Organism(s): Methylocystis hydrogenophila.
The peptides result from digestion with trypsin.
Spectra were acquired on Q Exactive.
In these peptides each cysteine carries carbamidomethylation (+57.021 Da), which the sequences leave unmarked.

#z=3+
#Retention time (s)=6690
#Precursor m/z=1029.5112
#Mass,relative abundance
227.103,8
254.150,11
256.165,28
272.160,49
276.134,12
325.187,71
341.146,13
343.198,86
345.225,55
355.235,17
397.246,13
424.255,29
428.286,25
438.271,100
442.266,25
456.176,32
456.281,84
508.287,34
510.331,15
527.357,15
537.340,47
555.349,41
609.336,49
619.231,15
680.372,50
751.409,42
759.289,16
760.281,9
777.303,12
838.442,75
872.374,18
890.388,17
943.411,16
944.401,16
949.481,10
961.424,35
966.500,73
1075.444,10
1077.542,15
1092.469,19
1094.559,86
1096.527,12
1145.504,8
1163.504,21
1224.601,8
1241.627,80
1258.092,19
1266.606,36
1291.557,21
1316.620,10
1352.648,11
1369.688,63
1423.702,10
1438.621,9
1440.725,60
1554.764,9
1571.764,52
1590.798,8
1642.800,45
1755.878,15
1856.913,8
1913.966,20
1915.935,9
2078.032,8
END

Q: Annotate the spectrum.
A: 227.10 [int PE]; 254.15 [b3-H2O]; 256.17 [int IAA]; 272.16 [b3]; 276.13 [int QF]; 325.19 [b4-H2O]; 341.15 [int PEN]; 343.20 [b4]; 345.23 [y3]; 355.24 [int AALV]; 428.29 [a5]; 438.27 [b5-H2O]; 456.28 [b5]; 508.29 [y4]; 527.36 [a6]; 537.34 [b6-H2O]; 555.35 [b6]; 609.34 [y5]; 680.37 [y6]; 751.41 [y7]; 838.44 [y8]; 949.48 [y9-NH3]; 966.50 [y9]; 1077.54 [y10-NH3]; 1094.56 [y10]; 1096.53 [y20^2]; 1224.60 [y11-NH3]; 1241.63 [y11]; 1258.09 [y23-NH3^2]; 1266.61 [y23^2]; 1352.65 [y12-NH3]; 1369.69 [y12]; 1423.70 [y13-NH3]; 1440.73 [y13]; 1571.76 [y14]; 1642.80 [y15]; 1755.88 [y16]; 1913.97 [y18]

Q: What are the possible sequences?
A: SIAALVPENDYGTLAMAQFQQSAATYGIR (confident)

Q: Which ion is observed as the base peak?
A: mz=438.271; ion=b5-H2O; description=the first 5 residues (SIAAL), charge 1+ after loss of water

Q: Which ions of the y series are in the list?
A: y3, y4, y5, y6, y7, y8, y9, y10, y11, y12, y13, y14, y15, y16, y18, y20 and y23.

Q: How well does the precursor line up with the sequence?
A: From the calculated m/z, 1029.5132, an error of -2.0 ppm follows.

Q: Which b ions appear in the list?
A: b3, b4, b5 and b6.